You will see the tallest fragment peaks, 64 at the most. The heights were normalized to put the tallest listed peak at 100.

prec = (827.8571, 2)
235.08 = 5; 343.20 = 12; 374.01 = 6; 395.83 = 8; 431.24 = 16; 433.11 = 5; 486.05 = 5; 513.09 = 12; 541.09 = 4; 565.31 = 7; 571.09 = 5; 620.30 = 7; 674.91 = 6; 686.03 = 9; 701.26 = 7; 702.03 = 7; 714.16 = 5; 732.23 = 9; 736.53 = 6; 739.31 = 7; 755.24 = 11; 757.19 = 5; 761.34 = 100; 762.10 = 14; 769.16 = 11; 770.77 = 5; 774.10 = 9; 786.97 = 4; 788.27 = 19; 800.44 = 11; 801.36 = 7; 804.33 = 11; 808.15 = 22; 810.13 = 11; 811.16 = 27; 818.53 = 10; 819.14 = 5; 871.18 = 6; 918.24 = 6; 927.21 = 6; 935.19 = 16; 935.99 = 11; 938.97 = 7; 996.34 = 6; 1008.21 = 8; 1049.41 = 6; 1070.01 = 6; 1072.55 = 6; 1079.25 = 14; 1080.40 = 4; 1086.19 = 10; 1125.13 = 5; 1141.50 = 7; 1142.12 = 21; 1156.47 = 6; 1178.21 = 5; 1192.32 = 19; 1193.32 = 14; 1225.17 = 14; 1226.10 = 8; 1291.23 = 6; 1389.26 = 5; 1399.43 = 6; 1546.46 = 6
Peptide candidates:
* SM(ox)EVEQM(ox)EEVAQGR, 0.99
PTMs: oxidation on M2 and oxidation on M7; Monoisotopic mass: 1653.6974 Da; Precursor error: +1.3 ppm; Matched intensity: 21%; Cleavages seen: 7 of 13; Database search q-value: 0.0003; Protein match: Peptidase S49 domain-containing protein (KP509_37G010400, A0A8T2Q687); Location: 574-587; Neutral mass: 1653.700 Da; Order taken from the database: S1-M2, E3-V4, E5-Q6, A11-R14
What each peak is:
b2 235.08
y4 431.24
y5-NH3 513.09
y7 788.27
precursor-H2O(2+) 818.53
y8-NH3 918.24
y8 935.19
y8+i 935.99
b8 996.34
b9 1125.13
y10 1192.32
y10+i 1193.32

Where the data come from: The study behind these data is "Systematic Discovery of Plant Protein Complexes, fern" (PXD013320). The biological material was derived from Ceratopteris richardii. Recorded for this sample: run type: fraction series; material: frond extract; extract: native extract, size exclusion chromatography. Digestion was done with trypsin. The measurements were made on Orbitrap Fusion. MS2 resolution: low (0.5 m/z tolerance).